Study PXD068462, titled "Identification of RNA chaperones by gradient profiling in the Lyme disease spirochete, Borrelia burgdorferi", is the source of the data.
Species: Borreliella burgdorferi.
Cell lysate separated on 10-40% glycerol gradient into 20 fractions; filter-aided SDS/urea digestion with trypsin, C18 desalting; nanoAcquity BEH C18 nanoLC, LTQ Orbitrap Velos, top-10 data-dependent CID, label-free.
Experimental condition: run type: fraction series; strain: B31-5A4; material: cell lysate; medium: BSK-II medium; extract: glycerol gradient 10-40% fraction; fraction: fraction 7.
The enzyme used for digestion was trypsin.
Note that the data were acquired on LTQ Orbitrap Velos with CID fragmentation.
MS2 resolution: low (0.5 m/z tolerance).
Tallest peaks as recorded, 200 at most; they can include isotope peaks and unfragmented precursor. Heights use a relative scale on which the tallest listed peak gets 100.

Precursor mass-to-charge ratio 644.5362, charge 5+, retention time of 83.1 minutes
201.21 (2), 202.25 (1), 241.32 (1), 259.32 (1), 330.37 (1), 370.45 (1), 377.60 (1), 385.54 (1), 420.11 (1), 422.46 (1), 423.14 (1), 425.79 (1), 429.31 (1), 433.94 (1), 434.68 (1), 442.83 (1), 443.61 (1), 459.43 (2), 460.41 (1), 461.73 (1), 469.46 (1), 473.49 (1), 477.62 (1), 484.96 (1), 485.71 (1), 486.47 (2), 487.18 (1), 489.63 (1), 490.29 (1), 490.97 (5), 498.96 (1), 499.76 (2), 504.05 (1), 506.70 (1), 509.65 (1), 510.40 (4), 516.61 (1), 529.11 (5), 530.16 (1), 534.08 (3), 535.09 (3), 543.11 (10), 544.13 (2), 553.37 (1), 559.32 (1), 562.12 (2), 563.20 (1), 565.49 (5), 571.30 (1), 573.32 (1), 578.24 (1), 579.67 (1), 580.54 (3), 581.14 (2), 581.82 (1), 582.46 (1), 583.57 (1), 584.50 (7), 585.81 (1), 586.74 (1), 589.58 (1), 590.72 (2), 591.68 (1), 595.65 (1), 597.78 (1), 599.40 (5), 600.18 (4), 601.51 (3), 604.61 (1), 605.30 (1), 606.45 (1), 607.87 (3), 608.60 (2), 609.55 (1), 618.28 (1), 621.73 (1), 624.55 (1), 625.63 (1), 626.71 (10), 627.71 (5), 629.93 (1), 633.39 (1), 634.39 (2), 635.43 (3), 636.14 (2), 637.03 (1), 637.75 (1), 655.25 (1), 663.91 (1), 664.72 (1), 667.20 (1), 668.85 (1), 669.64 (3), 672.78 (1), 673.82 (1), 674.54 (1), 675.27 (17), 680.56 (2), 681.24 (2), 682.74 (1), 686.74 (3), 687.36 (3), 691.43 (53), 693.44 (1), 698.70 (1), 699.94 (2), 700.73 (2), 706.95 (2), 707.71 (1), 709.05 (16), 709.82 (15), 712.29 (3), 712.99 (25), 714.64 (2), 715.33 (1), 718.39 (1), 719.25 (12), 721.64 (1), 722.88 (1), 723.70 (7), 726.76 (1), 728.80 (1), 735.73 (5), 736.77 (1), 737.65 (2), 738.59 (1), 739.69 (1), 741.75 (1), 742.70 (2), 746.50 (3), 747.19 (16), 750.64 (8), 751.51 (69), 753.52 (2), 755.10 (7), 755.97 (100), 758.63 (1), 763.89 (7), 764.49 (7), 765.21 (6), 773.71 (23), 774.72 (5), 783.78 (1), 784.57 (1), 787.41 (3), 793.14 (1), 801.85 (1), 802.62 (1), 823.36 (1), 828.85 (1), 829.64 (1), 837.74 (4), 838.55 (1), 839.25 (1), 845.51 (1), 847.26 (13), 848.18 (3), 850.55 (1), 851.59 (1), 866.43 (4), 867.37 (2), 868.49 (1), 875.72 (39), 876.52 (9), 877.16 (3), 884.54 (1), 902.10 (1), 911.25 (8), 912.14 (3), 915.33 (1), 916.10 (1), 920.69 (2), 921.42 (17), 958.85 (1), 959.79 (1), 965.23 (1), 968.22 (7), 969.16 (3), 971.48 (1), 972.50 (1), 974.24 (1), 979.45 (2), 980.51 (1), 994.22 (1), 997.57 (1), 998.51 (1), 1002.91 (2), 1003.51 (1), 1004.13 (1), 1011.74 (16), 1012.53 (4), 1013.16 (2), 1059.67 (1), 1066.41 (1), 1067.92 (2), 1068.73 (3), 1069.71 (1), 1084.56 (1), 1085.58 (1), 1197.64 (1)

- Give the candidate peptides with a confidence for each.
  SLEEPMRQIISNAGFEGSIYIHQIKTEK
Estimated confidence: very high, 99%

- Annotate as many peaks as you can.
  746.50	y6
709.05	y12 2+
773.71	y13 2+ +E
847.26	y14 2+ +F
875.72	y15 2+ +G
968.22	y17 2+ +NA
1011.74	y18 2+ +S
201.21	b2 +SL
687.36	b6
543.11	b9 2+ +RQI
763.89	b14 2+
921.42	b17-H2O 2+

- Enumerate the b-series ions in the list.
  b2, b6, b9 and b14.

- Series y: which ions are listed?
  y6, y12, y13, y14, y15, y17 and y18.

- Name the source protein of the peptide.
  Chaperonin GroEL (groEL, P0C923), residues 446 to 473.